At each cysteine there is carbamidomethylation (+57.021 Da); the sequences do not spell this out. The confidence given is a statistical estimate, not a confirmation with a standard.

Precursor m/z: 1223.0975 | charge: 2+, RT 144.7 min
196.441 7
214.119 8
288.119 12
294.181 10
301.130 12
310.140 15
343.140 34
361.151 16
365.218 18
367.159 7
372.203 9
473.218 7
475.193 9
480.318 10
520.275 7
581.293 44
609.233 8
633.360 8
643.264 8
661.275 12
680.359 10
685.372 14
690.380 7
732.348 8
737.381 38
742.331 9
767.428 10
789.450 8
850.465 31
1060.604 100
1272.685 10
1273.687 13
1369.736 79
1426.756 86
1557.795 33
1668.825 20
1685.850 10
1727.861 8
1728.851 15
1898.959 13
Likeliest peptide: SSWWGGVQMGPPDPILGVSEAFK
How sure: confident, 99%
Cleavages seen: 15 of 22
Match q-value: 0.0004
Species: Sparus aurata
Precursor neutral mass: 2444.180 Da
Specificity: one end was not made by the enzyme
Fragment annotation:
int. GGV 214.12
int. SEA 288.12
y2 294.18
int. WGG 301.13
int. PPD 310.14
b3-H2O 343.14
b3 361.15
y3 365.22
int. GPPD 367.16
int. PILGV 480.32
int. PPDPI 520.28
y5 581.29
int. PPDPIL 633.36
b6-H2O 643.26
b6 661.28
y6 680.36
y13++ 685.37
y7 737.38
b7-H2O 742.33
y8 850.47
y10 1060.60
y12 1272.69
y12 13C 1273.69
y13 1369.74
y14 1426.76
y15 1557.80
y16-NH3 1668.83
y16 1685.85
y19 1898.96

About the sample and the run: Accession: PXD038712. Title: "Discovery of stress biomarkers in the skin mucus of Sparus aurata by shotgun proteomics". Sample: Sparus aurata. Cleavage enzyme: trypsin. Acquisition instrument: Q Exactive.